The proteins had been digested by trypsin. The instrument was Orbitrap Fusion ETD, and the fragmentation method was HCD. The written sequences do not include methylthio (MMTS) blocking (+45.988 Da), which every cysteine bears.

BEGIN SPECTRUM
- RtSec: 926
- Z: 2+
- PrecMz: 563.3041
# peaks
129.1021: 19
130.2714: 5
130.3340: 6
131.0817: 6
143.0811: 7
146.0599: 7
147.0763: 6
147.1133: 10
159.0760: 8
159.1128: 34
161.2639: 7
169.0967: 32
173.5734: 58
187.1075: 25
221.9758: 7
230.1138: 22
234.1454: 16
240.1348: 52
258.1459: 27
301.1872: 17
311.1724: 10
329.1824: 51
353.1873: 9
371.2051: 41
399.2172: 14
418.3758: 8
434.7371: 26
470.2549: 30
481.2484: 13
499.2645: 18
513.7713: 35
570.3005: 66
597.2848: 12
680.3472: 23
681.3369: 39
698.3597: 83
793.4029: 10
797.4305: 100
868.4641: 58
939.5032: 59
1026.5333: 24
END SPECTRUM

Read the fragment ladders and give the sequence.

The 2+ precursor at m/z 563.3041 corresponds to a neutral mass of 1124.594 Da.

y series, C-terminal residue first, counted from water plus a proton (19.018):
y1 147.1133: +128.0955 = K
y2 234.1454: +87.0321 = S
y3 371.2051: +137.0597 = H
y4 499.2645: +128.0594 = Q
y5 570.3005: +71.0360 = A
y6 698.3597: +128.0592 = Q
y7 797.4305: +99.0708 = V
y8 868.4641: +71.0336 = A
y9 939.5032: +71.0391 = A
y10 1026.5333: +87.0301 = S
Delta mass, final y ion to intact peptide (MH+): 99.07 = V

From the N-terminus, the b series, with one proton (1.007) as its origin:
b2 187.1075: +186.1002 = tentatively S + V, order unknown
b3 258.1459: +71.0384 = A
b4 329.1824: +71.0365 = A

It matches VSAAVQAQHSK, which is 1124.594 Da by calculation.

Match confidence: 99%
Matched peaks: y1 = 147.1133, y2 = 234.1454, y3 = 371.2051, y4 = 499.2645, y5 = 570.3005, y6 = 698.3597, y7 = 797.4305, y7^2+ = 399.2172, y8 = 868.4641, y8^2+ = 434.7371, y9 = 939.5032, y9^2+ = 470.2549, y10 = 1026.5333, y10^2+ = 513.7713, b2 = 187.1075, b3 = 258.1459, b4 = 329.1824, y1-H2O = 129.1021, y4-H2O = 481.2484, y6-H2O = 680.3472, y6-NH3 = 681.3369, b2-H2O = 169.0967, b3-H2O = 240.1348, b4-H2O = 311.1724, a2 = 159.1128, a4 = 301.1872, int SA-CO = 131.0817, int AA = 143.0811, int SA = 159.0760, int SAA = 230.1138